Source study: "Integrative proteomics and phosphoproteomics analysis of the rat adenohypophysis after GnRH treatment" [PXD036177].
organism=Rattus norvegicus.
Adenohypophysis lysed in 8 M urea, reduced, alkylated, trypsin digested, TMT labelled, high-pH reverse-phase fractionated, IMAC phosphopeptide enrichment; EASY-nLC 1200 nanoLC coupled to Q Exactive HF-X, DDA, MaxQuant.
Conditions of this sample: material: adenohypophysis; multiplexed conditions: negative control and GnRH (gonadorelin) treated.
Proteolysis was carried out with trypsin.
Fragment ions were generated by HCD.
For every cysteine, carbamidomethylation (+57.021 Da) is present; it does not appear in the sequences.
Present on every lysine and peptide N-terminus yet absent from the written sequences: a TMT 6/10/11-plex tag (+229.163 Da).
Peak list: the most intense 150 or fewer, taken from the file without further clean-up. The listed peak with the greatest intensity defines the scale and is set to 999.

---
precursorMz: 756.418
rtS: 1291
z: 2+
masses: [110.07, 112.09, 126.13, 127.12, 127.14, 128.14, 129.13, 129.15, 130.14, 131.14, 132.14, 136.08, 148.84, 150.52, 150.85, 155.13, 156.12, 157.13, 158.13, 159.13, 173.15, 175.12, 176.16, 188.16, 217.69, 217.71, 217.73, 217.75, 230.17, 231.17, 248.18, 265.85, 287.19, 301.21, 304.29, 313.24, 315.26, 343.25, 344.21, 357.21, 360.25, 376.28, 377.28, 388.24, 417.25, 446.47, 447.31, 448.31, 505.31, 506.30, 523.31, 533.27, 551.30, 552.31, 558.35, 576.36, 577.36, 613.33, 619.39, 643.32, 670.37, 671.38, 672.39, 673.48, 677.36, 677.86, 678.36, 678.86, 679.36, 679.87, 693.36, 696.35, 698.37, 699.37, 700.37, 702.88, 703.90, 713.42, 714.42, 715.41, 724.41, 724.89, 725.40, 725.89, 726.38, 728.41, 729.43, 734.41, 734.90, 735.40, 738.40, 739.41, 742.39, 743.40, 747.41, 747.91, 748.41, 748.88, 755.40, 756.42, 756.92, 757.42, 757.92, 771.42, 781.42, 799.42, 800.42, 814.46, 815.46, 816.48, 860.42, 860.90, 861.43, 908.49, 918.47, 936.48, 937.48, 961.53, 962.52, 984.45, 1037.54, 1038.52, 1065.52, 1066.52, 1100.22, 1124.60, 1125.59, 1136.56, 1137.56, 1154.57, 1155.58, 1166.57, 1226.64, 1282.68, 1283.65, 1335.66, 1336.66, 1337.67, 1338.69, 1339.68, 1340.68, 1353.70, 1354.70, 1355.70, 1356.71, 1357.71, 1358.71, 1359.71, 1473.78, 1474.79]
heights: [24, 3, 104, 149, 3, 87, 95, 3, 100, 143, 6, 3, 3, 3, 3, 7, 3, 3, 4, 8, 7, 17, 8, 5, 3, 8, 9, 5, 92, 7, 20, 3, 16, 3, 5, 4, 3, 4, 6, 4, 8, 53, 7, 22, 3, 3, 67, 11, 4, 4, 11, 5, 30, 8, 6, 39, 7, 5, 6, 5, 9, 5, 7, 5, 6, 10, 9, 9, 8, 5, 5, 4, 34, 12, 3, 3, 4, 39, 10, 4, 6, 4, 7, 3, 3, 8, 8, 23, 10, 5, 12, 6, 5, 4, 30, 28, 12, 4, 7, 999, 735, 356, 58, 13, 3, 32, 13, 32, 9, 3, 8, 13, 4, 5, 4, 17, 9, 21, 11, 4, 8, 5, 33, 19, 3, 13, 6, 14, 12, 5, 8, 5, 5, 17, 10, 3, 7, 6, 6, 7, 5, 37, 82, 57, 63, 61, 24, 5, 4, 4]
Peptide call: GTYFTHEAK
P(correct): 99%
Modifications: only the fixed ones | Molecular formula: C64[13C]8H108N14[15N]2O19 | Backbone bonds with an ion: 8 of 8 | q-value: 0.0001 | Protein: Cell adhesion molecule 1 (Cadm1, Q6AYP5) | Precursor neutral mass: 1510.821 Da | Residues the ladder does not order: none
Identified fragments: 110.07: imm H, 126.13: tag reporter, 127.12: tag reporter, 127.14: tag reporter, 128.14: tag reporter, 129.13: tag reporter, 130.14: tag reporter, 131.14: tag reporter, 132.14: tag reporter+i, 136.08: imm Y, 230.17: cleaved tag, 231.17: cleaved tag+i, 287.19: b1, 357.21: y4^2, 360.25: a2, 376.28: y1, 377.28: y1+i, 388.24: b2, 447.31: y2, 448.31: y2+i, 523.31: a3, 551.30: b3, 552.31: b3+i, 558.35: y3-18, 576.36: y3, 577.36: y3+i, 613.33: y8^2, 698.37: b4, 699.37: b4+i, 700.37: b4+2i, 713.42: y4, 714.42: y4+i, 747.41: parent-18^2, 747.91: parent-18^2+i, 748.41: parent-18^2+2i, 756.42: parent^2, 756.92: parent^2+i, 757.42: parent^2+2i, 757.92: parent^2+3i, 771.42: a5, 799.42: b5, 800.42: b5+i, 814.46: y5, 815.46: y5+i, 908.49: a6, 918.47: b6-18, 936.48: b6, 937.48: b6+i, 961.53: y6, 1065.52: b7, 1066.52: b7+i, 1124.60: y7, 1125.59: y7+i, 1136.56: b8, 1137.56: b8+i